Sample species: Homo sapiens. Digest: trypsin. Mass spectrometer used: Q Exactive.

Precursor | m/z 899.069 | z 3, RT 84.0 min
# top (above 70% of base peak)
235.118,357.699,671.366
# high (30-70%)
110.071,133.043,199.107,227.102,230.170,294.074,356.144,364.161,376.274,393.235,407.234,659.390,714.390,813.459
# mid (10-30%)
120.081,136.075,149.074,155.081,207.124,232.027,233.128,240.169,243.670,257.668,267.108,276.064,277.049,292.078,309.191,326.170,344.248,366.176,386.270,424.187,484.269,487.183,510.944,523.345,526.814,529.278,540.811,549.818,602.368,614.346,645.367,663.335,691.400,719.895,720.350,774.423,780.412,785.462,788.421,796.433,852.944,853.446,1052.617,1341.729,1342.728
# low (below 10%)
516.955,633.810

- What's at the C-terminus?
  Aspartate (D)

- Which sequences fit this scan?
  {"(+229.16)-RQMS(+79.97)VPGIFNPHEIPEEMC(+57.02)D": 0.99}

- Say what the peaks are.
  294.07 → y2
386.27 → b1
257.67 → b2++
645.37 → b3
663.34 → b9++
720.35 → b10++
276.06 → y2-H2O
714.39 → b4-H3PO4
357.70 → b4-H3PO4++
813.46 → b5-H3PO4
407.23 → b5-H3PO4++
484.27 → b7-H3PO4++
540.81 → b8-H3PO4++
614.35 → b9-H3PO4++
1341.73 → b10-H3PO4
671.37 → b10-H3PO4++
719.90 → b11-H3PO4++
788.42 → b12-H3PO4++
852.94 → b13-H3PO4++
356.14 → internal-PEE
364.16 → internal-PHE
487.18 → internal-PEEM
529.28 → internal-PGIFN
110.07 → imm H
120.08 → imm F
133.04 → imm C(cam)
230.17 → whole tag
853.45 → b13-H3PO4++ iso1
1342.73 → b10-H3PO4 iso1

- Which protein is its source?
  Exportin-1 (XPO1, O14980), residues 1052 to 1071.

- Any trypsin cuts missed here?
  1 left uncut: after R1.

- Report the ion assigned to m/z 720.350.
  It is b10++ at m/z 720.350: the first 10 residues (RQMSVPGIFN), charge 2+.

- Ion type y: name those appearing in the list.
  y2.